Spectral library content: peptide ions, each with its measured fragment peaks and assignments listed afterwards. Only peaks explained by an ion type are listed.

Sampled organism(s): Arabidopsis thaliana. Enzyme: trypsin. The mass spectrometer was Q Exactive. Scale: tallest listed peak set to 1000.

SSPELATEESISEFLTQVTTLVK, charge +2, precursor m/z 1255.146
Mz 227.10 Int 235 <internal PE>
Mz 340.19 Int 181 <internal PEL>
Mz 359.27 Int 104 <y3>
Mz 401.16 Int 216 <b4>
Mz 411.22 Int 142 <internal PELA>
Mz 460.31 Int 91 <y4>
Mz 496.24 Int 180 <b5-H2O>
Mz 514.25 Int 178 <b5>
Mz 561.36 Int 156 <y5>
Mz 585.28 Int 126 <b6>
Mz 668.32 Int 119 <b7-H2O>
Mz 788.49 Int 211 <y7>
Mz 944.44 Int 157 <b9>
Mz 1002.61 Int 180 <y9>
Mz 1168.09 Int 164 <y21++>
Mz 1278.71 Int 290 <y11>
Mz 1365.75 Int 1000 <y12>
Mz 1565.87 Int 539 <y14>
Mz 1823.96 Int 452 <y16>
Mz 1996.02 Int 439 <y18>
Confidence: very strong, 99%